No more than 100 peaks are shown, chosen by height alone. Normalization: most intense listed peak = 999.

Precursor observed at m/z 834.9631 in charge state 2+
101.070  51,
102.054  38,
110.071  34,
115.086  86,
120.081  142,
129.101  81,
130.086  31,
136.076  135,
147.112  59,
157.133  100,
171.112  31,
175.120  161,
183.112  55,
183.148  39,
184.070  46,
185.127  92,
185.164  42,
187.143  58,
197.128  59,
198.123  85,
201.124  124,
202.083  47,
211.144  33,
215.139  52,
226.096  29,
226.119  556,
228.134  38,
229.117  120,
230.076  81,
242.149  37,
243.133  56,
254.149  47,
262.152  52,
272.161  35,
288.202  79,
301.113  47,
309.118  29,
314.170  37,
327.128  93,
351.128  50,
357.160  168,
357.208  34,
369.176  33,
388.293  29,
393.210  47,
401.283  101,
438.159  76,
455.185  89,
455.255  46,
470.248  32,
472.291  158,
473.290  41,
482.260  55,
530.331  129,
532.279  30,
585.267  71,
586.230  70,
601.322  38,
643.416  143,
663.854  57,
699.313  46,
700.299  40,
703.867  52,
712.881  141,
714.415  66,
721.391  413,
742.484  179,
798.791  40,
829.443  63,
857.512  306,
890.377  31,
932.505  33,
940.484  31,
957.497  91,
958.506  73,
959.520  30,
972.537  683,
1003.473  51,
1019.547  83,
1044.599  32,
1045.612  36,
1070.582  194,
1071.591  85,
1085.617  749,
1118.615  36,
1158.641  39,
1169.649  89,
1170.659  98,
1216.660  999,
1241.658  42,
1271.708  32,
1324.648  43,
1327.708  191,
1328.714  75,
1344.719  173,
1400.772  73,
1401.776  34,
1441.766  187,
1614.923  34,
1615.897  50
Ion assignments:
m/z 175.120: y1 +R
m/z 262.152: y2 +S
m/z 472.291: y4 +PL
m/z 601.322: y5 +E
m/z 714.415: y6 +L
m/z 829.443: y7 +D
m/z 957.497: y8 +Q
m/z 1070.582: y9 +L
m/z 1169.649: y10 +V
m/z 1327.708: y12 +SA
m/z 229.117: b2 +EV
m/z 455.255: y4-NH3
m/z 940.484: y8-NH3
m/z 470.248: y8-H2O(2+)
m/z 482.260: b5-H2O
m/z 102.054: a1
m/z 201.124: a2
m/z 101.070: imm Q
m/z 473.290: y4 13C
m/z 958.506: y8 13C
m/z 1071.591: y9 13C
m/z 1170.659: y10 13C
m/z 1328.714: y12 13C
ID: EVLSAVLQDLEPLSR [0.98]
Molecular formula: C73H125N19O25 | Explained intensity: 19% | Backbone bonds with an ion: 11 of 14 | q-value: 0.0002 | Taxon: Vibrio cholerae | Residues whose order the peaks leave open: E1-V2, S4-A5, P12-L13
Probably co-isolated: NDPQMLDDVIEIIR (2+, m/z 835.92): b2 230.076, y2 288.202, b3 327.128, b4 455.185, y4 530.331, b5 586.230, y5 643.416, b6 699.313, y6 742.484, y7 857.512, y8 972.537, y9 1085.617, y10 1216.660, y11 1344.719, y12 1441.766

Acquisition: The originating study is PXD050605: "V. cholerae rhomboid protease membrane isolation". The analysed material came from Vibrio cholerae O1 biovar El Tor str. N16961. Sample details: strain: N16961; material: membrane fraction; fraction: gel band 10. Proteins were proteolysed with trypsin. Instrument used: Orbitrap Fusion Lumos.